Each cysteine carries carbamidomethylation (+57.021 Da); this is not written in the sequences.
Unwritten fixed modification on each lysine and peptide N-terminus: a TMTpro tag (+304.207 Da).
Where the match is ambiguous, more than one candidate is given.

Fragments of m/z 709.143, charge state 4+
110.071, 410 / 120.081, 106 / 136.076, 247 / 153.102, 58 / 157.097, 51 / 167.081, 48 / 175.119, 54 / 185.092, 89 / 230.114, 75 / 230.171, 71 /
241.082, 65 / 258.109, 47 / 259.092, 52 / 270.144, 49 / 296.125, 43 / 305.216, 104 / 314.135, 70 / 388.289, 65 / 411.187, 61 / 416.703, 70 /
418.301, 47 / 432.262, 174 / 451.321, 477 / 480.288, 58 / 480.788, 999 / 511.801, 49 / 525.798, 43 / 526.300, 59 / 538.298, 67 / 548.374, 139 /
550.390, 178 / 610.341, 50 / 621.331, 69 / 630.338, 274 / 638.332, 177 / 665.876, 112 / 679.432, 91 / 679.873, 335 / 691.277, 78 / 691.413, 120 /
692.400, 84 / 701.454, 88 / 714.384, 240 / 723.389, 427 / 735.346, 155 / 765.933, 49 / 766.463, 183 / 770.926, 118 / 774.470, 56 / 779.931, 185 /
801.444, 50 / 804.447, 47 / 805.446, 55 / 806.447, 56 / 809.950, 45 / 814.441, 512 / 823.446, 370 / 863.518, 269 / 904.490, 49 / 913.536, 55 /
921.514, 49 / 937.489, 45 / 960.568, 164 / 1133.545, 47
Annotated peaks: 480.788 -> y6++; 814.441 -> b13-H2O++; 451.321 -> y1+; 723.389 -> b11++; 823.446 -> b13++; 679.873 -> b10++; 630.338 -> b9++; 863.518 -> y5+; 136.076 -> immonium Y; 714.384 -> b11-H2O++; 779.931 -> b12++; 766.463 -> y4+; 550.390 -> y2+; 432.262 -> y5++; 960.568 -> y6+; 770.926 -> b12-H2O++; 305.216 -> whole tag; 679.432 -> y3+; 185.092 -> internal-PS; 314.135 -> internal-PSE; 621.331 -> b9-H2O++; 538.298 -> b7++; 411.187 -> internal-PPSE; 157.097 -> internal-PS-CO; 921.514 -> b5+; 904.490 -> b5-NH3+; 167.081 -> internal-PS-H2O; 937.489 -> b15++; 296.125 -> internal-PSE-H2O
Peptide: YRPEAPGPSVSLSPMPPSEVK (99%)
Monoisotopic mass: 2832.5341 Da; Bonds covered: 13 of 20; Protein: Sodium channel modifier 1 (SCNM1, Q9BWG6); Location: 132-152; Protein's organism: Homo sapiens; Measured neutral mass: 2832.543 Da; Residues whose order the peaks leave open: Y1-A5, P6-G7, P8-S9, P14-M15

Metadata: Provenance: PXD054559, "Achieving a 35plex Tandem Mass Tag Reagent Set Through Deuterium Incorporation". The sample comes from Homo sapiens. Recorded for this sample: material: cells. Digestion of the proteins employed trypsin. Dissociation method: HCD.